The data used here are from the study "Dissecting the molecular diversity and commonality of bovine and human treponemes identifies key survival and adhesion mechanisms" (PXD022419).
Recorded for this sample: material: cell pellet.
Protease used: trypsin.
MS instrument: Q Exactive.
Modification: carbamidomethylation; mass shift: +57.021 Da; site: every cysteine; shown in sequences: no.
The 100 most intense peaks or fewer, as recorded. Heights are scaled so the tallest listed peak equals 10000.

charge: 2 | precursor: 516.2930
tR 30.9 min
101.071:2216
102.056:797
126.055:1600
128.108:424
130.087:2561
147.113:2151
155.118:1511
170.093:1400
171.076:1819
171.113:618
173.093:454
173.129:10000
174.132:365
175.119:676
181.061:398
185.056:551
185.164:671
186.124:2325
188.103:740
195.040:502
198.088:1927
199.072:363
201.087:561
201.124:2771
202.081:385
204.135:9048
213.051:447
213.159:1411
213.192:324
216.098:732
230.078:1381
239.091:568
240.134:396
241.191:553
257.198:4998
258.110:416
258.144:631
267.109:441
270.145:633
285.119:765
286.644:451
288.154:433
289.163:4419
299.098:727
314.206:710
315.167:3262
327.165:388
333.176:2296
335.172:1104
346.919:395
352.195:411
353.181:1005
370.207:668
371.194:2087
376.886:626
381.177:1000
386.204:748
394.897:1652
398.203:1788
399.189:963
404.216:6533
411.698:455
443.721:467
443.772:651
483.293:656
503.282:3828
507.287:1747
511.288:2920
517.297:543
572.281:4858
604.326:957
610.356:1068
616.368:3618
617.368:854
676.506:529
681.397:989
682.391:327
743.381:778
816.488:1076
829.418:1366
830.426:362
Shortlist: {"QSSILVAEGK": 0.99}
Molecular formula: C44H78N12O16; Bonds covered: 7 of 9; Protein: Protein QmcA (HMPREF9195_01783, A0AA87TEC0); Position in protein: 193-202; Neutral mass: 1030.571 Da
Assignments:
a(1): 101.071
immonium E: 102.056
y(1)-17: 130.087
y(1): 147.113
internal VA: 171.113
internal AE-28: 173.093
internal SI-28: 173.129
internal SI-28 M+1: 174.132
internal LV-28: 185.164
y(2)-18: 186.124
a(2): 188.103
b(2)-18: 198.088
b(2)-17: 199.072
internal AE: 201.087
internal SI: 201.124
y(2): 204.135
internal LV: 213.159
b(2): 216.098
internal AEG: 258.110
internal SSI-18: 270.145
b(3)-18: 285.119
internal SSI: 288.154
internal SIL: 314.206
y(3)-18: 315.167
y(3): 333.176
y(4)-18: 386.204
b(4)-18: 398.203
b(4)-17: 399.189
y(4): 404.216
y(5): 503.282
precursor-18^2: 507.287
b(5)-18: 511.288
b(6)-18: 610.356
y(6): 616.368
y(6) M+1: 617.368
b(7)-18: 681.397
y(8): 816.488